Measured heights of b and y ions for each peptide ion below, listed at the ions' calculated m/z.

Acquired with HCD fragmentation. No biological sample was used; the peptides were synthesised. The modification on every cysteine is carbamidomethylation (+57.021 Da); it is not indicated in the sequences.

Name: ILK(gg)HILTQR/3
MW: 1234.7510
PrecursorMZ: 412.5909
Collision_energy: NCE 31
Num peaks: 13
175.119 220 y1
227.175 70 b2
303.178 110 y2
384.230 509 y6 2+
404.225 599 y3
469.313 30 b3
505.299 410 y7 2+
517.309 939 y4
561.841 290 y8 2+
606.372 140 b4
630.393 719 y5
719.456 40 b5
767.452 999 y6

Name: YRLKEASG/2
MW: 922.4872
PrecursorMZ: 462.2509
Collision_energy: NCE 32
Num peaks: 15
163.071 999 y2
234.108 143 y3
281.179 36 b4 2+
320.172 357 b2
345.700 392 b5 2+
380.719 36 y7 2+
381.219 820 b6 2+
424.735 392 b7 2+
433.256 214 b3
491.246 36 y5
561.351 678 b4
604.330 71 y6
690.393 785 b5
760.431 71 y7
761.430 500 b6

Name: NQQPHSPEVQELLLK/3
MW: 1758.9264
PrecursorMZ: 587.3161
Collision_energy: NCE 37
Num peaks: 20
147.113 819 y1
243.109 779 b2
260.197 919 y2
303.143 60 b5 2+
373.281 400 y3
486.365 470 y4
534.819 80 y9 2+
605.279 60 b5
615.408 589 y5
646.864 170 y11 2+
692.311 80 b6
695.390 240 y12 2+
743.466 569 y6
842.535 440 y7
918.406 90 b8
971.577 170 y8
1017.475 140 b9
1068.630 999 y9
1155.662 589 y10
1292.721 80 y11

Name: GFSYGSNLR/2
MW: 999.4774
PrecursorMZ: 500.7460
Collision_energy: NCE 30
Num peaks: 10
175.119 50 y1
205.097 300 b2
288.203 30 y2
292.129 130 b3
355.185 40 y6 2+
402.246 30 y3
489.278 140 y4
546.299 999 y5
709.363 460 y6
796.395 989 y7

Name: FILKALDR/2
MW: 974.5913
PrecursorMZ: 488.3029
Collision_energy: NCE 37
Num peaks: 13
175.119 450 y1
261.160 350 b2
290.146 40 y2
301.685 140 y5 2+
358.227 110 y6 2+
374.244 10 b3
403.230 120 y3
414.769 50 y7 2+
474.267 749 y4
573.376 10 b5
602.362 679 y5
715.446 999 y6
828.530 60 y7

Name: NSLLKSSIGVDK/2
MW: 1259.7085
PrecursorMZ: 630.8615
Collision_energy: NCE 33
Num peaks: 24
147.113 440 y1
202.082 609 b2
262.140 699 y2
315.166 999 b3
361.208 60 y3
417.240 110 y8 2+
418.230 320 y4
428.250 200 b4
473.782 150 y9 2+
530.324 270 y10 2+
531.314 120 y5
556.345 30 b5
573.840 360 y11 2+
618.346 170 y6
643.377 70 b6
705.378 809 y7
730.409 50 b7
833.473 879 y8
843.493 20 b8
900.515 70 b9
946.557 689 y9
999.583 50 b10
1059.641 160 y10
1114.610 100 b11

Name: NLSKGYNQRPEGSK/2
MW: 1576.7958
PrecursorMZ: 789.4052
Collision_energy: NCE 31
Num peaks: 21
228.134 420 b2
291.166 150 y3
315.166 140 b3
443.261 70 b4
517.262 240 y5
568.278 70 y10 2+
632.326 380 y11 2+
644.326 70 b11 2+
663.346 70 b6
675.842 789 y12 2+
716.352 130 b13 2+
732.384 180 y13 2+
801.421 80 y7
905.448 50 b8
915.464 190 y8
1061.549 140 b9
1078.528 170 y9
1135.549 999 y10
1263.644 230 y11
1287.644 60 b11
1350.676 430 y12